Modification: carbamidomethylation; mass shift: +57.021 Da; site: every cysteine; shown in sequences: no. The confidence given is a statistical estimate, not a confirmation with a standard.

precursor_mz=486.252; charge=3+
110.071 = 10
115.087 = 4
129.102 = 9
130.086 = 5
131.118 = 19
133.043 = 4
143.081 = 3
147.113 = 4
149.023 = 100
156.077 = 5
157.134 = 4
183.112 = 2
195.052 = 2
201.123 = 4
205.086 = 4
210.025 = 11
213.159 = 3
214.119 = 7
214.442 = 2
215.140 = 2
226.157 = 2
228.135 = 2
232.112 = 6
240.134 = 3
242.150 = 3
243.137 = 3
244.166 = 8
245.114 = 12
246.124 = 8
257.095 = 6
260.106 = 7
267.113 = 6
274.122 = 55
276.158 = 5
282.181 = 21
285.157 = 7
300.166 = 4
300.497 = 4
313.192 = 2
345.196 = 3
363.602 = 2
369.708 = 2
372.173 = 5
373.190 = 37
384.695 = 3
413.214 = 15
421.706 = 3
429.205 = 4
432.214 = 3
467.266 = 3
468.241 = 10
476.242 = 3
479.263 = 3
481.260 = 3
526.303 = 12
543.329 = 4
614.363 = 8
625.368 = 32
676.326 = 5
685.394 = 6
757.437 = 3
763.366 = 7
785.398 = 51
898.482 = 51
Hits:
* EAARMLCVNAPPK (confidence 0.99)
Modified residues: only the fixed ones; Molecular formula: C61H105N19O18S2; Calculated mass: 1455.7326 Da; Bond coverage: 6 of 12; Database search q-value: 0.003; From protein: Protein FAM98A (FAM98A, Q8NCA5); Neutral mass: 1455.734 Da; Peptide ends: one end was not made by the enzyme; Order not shown by the fragments: E1-M5, N9-P11
Fragment annotation:
110.071 = 10 [unknown]
115.087 = 4 [unknown]
129.102 = 9 [y1-H2O]
130.086 = 5 [y1-NH3]
131.118 = 19 [unknown]
133.043 = 4 [imm(C(cam))]
143.081 = 3 [unknown]
147.113 = 4 [y1]
149.023 = 100 [unknown]
156.077 = 5 [unknown]
157.134 = 4 [unknown]
183.112 = 2 [unknown]
195.052 = 2 [unknown]
201.123 = 4 [unknown]
205.086 = 4 [unknown]
210.025 = 11 [unknown]
213.159 = 3 [unknown]
214.119 = 7 [unknown]
214.442 = 2 [unknown]
215.140 = 2 [unknown]
226.157 = 2 [y2-H2O]
228.135 = 2 [unknown]
232.112 = 6 [unknown]
240.134 = 3 [unknown]
242.150 = 3 [unknown]
243.137 = 3 [unknown]
244.166 = 8 [y2]
245.114 = 12 [unknown]
246.124 = 8 [unknown]
257.095 = 6 [unknown]
260.106 = 7 [unknown]
267.113 = 6 [unknown]
274.122 = 55 [unknown]
276.158 = 5 [unknown]
282.181 = 21 [unknown]
285.157 = 7 [int(VNA)]
300.166 = 4 [unknown]
300.497 = 4 [unknown]
313.192 = 2 [unknown]
345.196 = 3 [unknown]
363.602 = 2 [unknown]
369.708 = 2 [unknown]
372.173 = 5 [unknown]
373.190 = 37 [int(LCV)]
384.695 = 3 [unknown]
413.214 = 15 [unknown]
421.706 = 3 [unknown]
429.205 = 4 [unknown]
432.214 = 3 [unknown]
467.266 = 3 [unknown]
468.241 = 10 [unknown]
476.242 = 3 [unknown]
479.263 = 3 [unknown]
481.260 = 3 [unknown]
526.303 = 12 [y5]
543.329 = 4 [unknown]
614.363 = 8 [unknown]
625.368 = 32 [y6]
676.326 = 5 [unknown]
685.394 = 6 [unknown]
757.437 = 3 [unknown]
763.366 = 7 [unknown]
785.398 = 51 [y7]
898.482 = 51 [y8]

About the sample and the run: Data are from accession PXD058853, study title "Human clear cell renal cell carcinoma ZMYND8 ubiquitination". In terms of species, the sample is from Homo sapiens. The sample: strain: HEK293T; material: cell lysate immunoprecipitate; genotype: overexpression of tagged ZMYND8, ubiquitin and SPOP. The digest was prepared with trypsin. Analysis was carried out on LTQ Orbitrap Elite. The software merged each recognised isotope cluster into one peak at charge 1.